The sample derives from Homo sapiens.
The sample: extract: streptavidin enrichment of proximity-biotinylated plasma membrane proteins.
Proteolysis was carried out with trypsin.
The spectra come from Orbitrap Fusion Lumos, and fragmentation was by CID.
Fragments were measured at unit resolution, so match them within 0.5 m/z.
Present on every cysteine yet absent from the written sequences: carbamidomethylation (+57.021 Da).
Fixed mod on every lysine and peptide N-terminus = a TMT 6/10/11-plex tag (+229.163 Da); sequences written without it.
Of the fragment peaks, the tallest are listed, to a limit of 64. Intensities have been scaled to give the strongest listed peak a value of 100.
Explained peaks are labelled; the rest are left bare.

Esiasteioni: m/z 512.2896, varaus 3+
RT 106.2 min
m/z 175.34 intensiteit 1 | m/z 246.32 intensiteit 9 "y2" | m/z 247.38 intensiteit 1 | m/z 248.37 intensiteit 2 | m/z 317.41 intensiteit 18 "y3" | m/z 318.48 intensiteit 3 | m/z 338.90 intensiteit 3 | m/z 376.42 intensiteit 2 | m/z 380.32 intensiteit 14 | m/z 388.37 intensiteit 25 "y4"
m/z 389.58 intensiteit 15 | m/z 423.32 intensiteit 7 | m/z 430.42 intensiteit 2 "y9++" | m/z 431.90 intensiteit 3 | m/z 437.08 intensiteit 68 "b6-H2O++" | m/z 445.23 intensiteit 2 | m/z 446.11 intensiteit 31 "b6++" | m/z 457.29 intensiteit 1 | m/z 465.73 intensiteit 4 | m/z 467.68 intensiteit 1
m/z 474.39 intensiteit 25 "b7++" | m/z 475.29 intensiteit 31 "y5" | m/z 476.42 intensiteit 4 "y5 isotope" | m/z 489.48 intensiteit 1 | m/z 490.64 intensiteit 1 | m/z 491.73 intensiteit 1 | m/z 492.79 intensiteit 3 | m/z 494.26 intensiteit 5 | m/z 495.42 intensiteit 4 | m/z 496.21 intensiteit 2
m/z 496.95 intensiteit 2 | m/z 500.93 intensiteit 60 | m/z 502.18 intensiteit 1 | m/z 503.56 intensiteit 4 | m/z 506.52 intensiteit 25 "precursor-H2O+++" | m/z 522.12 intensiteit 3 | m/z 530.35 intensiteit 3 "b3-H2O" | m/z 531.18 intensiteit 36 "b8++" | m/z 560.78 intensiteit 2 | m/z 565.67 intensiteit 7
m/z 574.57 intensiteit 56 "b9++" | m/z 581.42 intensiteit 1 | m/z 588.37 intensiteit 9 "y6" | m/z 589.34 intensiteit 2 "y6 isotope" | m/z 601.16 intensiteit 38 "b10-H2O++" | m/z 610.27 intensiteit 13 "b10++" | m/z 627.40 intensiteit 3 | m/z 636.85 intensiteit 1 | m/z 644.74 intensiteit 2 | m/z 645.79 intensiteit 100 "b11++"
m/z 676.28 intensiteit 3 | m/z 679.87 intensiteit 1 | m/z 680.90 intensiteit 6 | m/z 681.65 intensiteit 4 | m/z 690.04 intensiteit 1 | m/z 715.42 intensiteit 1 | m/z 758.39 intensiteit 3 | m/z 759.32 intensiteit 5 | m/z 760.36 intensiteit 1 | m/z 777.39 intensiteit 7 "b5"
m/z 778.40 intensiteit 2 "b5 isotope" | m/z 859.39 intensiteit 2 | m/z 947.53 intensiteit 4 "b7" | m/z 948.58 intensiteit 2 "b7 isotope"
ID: GNFQTIGLSAAAR 99%
PTMs: only the fixed ones
Calculated monoisotopic mass: 1533.8466 Da
Mass error: +0.2 ppm
Intensity explained: 73%
Backbone bonds with an ion: 8 of 12
Neutral mass: 1533.847 Da